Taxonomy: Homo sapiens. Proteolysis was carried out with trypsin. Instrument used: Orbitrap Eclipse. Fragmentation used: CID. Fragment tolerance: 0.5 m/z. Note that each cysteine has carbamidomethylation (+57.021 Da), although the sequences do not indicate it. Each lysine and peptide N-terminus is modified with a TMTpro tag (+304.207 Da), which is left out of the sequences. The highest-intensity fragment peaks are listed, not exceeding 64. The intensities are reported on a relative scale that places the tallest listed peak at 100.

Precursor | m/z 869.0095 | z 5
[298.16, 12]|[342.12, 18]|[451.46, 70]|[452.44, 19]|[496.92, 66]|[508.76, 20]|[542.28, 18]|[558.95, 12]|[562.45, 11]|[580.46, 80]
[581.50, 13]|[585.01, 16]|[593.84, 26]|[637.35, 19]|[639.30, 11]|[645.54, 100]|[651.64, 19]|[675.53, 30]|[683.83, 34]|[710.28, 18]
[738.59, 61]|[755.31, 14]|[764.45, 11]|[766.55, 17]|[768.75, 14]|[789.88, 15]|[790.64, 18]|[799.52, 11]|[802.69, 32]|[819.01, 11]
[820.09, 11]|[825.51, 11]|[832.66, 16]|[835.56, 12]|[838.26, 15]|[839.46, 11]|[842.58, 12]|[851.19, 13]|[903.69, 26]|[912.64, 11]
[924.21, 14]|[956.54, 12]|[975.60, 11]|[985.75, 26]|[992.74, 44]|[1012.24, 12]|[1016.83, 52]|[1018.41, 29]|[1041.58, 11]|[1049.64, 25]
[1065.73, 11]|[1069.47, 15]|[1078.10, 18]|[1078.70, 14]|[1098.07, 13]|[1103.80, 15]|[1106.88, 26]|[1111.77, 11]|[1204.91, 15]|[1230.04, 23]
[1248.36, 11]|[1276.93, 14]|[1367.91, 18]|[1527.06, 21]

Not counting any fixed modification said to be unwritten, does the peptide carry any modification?
No, there is none to report.

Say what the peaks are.
451.46 y1, 580.46 y2, 651.64 y3, 766.55 y4, 992.74 y6, 496.92 y6(2+), 645.54 y9(2+), 738.59 y11(2+), 802.69 y12(2+), 838.26 y13(2+), 924.21 y15(2+), 1065.73 y18(2+), 675.53 b3, 790.64 b4, 903.69 b5, 1016.83 b6, 1103.80 b7, 1204.91 b8, 1367.91 b9, 1106.88 b17(2+), 1248.36 b20(2+), 1527.06 b26(2+), 452.44 y1+i, 581.50 y2+i

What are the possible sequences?
QLEDILSTYCVDNNQGGPGEDGAQGEPAEPEDAEK [0.99]

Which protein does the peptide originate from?
Alpha-taxilin (TXLNA, P40222), residues 78 to 112.

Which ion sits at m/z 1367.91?
You are looking at b9 at m/z 1367.91, which corresponds to the first 9 residues (QLEDILSTY), charge 1+.

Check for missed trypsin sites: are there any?
There are none.